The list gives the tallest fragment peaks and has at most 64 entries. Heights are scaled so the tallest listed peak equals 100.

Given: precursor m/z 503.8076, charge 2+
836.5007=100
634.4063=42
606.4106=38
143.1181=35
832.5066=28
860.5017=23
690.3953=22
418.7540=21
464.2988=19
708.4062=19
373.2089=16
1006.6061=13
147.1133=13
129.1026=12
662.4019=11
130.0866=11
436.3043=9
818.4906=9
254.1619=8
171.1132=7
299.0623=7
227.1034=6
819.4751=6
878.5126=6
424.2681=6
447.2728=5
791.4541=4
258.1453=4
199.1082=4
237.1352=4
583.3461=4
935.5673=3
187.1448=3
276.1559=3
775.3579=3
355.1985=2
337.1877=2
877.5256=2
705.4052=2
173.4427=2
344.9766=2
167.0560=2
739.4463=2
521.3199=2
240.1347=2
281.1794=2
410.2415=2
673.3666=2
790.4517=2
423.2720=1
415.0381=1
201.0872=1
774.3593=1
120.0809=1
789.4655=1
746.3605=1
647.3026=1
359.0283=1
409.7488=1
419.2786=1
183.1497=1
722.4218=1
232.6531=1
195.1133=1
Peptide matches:
1. AVPRPIPEK - confident
PTMs: none
Chemical formula: C46H79N13O12
Monoisotopic mass: 1005.5971 Da
Share of listed intensity explained: 81%
Cleavages seen: 8 of 8
Protein: Transmembrane 9 superfamily member 3 (TM9SF3, Q9HD45)
Protein positions: 432-440
Organism: Homo sapiens
Neutral mass: 1005.601 Da
Order not shown by the fragments: none
Ions assigned:
836.5007=100 <y7>
634.4063=42 <b6>
606.4106=38 <a6>
143.1181=35 <a2>
832.5066=28 <a8>
860.5017=23 <b8>
690.3953=22 <int PRPIPE>
418.7540=21 <y7(2+)>
464.2988=19 <int PRPI>
708.4062=19 <unassigned>
373.2089=16 <y3>
1006.6061=13 <precursor>
147.1133=13 <y1>
129.1026=12 <y1-H2O>
662.4019=11 <unassigned>
130.0866=11 <y1-NH3>
436.3043=9 <unassigned>
818.4906=9 <y7-H2O>
254.1619=8 <int PR>
171.1132=7 <b2>
299.0623=7 <unassigned>
227.1034=6 <int PE>
819.4751=6 <y7-NH3>
878.5126=6 <unassigned>
424.2681=6 <b4>
447.2728=5 <unassigned>
791.4541=4 <unassigned>
258.1453=4 <y2-H2O>
199.1082=4 <int PE-CO>
237.1352=4 <unassigned>
583.3461=4 <y5>
935.5673=3 <y8>
187.1448=3 <unassigned>
276.1559=3 <y2>
775.3579=3 <unassigned>
355.1985=2 <y3-H2O>
337.1877=2 <unassigned>
877.5256=2 <unassigned>
705.4052=2 <unassigned>
173.4427=2 <unassigned>
344.9766=2 <unassigned>
167.0560=2 <unassigned>
739.4463=2 <y6>
521.3199=2 <b5>
240.1347=2 <unassigned>
281.1794=2 <unassigned>
410.2415=2 <y7-NH3(2+)>
673.3666=2 <unassigned>
790.4517=2 <unassigned>
423.2720=1 <unassigned>
415.0381=1 <unassigned>
201.0872=1 <unassigned>
774.3593=1 <unassigned>
120.0809=1 <unassigned>
789.4655=1 <unassigned>
746.3605=1 <unassigned>
647.3026=1 <unassigned>
359.0283=1 <unassigned>
409.7488=1 <y7-H2O(2+)>
419.2786=1 <unassigned>
183.1497=1 <unassigned>
722.4218=1 <y6-NH3>
232.6531=1 <unassigned>
195.1133=1 <unassigned>

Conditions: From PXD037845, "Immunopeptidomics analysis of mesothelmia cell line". Biological source: Homo sapiens. Peptides analyzed as is, no protease digest. Mass spectrometer: Orbitrap Fusion.